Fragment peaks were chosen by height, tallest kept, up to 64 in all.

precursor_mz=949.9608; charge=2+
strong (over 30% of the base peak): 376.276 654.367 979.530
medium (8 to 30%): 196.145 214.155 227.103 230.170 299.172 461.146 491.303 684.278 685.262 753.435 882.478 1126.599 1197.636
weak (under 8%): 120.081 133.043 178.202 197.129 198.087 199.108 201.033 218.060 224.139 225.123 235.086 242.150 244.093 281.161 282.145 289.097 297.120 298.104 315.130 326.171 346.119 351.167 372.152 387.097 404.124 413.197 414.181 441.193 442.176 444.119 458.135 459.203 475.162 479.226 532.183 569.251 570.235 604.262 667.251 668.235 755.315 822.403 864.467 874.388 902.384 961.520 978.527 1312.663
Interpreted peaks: y1 +K[TMT6plex] at 376.28, y2 +D at 491.30, y3 +Y at 654.37, y4 +V at 753.44, y5 +E at 882.48, y6 +P at 979.53, y7 +F at 1126.60, y8 +A at 1197.64, y9 +D at 1312.66, b2 +QL at 242.15, b3 +G at 299.17, b4 +C[Carbamidomethyl] at 459.20, y5-H2O at 864.47, y6-H2O at 961.52, b2-H2O at 224.14, b2-NH3 at 225.12, b3-H2O at 281.16, b3-NH3 at 282.15, b4-H2O at 441.19, b4-NH3 at 442.18, b5-H2O at 569.25, b5-NH3 at 570.24, b6-H2O at 684.28, b6-NH3 at 685.26, b7-H2O at 755.32, b8-H2O at 902.38, a2 at 214.16, internal-PE-CO at 199.11, internal-GC[Carbamidomethyl] at 218.06, internal-PE at 227.10, internal-QD at 244.09, internal-C[Carbamidomethyl]Q at 289.10, internal-QDA at 315.13, internal-PEV at 326.17, internal-GC[Carbamidomethyl]Q at 346.12, internal-C[Carbamidomethyl]QD at 404.12, internal-GC[Carbamidomethyl]QD at 461.15, internal-C[Carbamidomethyl]QDA at 475.16, internal-PEVYD at 604.26, immonium F at 120.08, immonium C(cam) at 133.04, cleaved tag at 230.17
Best match: QLGC[Carbamidomethyl]QDAFPEVYDK[TMT6plex]
Posterior probability: 0.99
Modified residues: carbamidomethylation on C4 and a TMT 6/10/11-plex tag on K14
Chemical formula: C81[13C]4H128N19[15N]O27S
Error: -0.7 ppm
Intensity explained: 85%
Backbone bonds with an ion: 12 of 13
Protein's organism: Mus musculus
Measured neutral mass: 1897.907 Da
Stretches of unproven order: Q1-L2

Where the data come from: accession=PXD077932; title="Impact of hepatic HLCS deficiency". The sample material stems from Mus musculus. The sample: run type: fraction series; material: liver; genotype: Hlcs floxed; time: 24 h fasted; tmt mix: eGFP-injected control and iCre-injected Hlcs liver knockout; fraction: 12. Cleaved with trypsin. The measurements used Orbitrap Fusion Lumos as the mass spectrometer and HCD for fragmentation.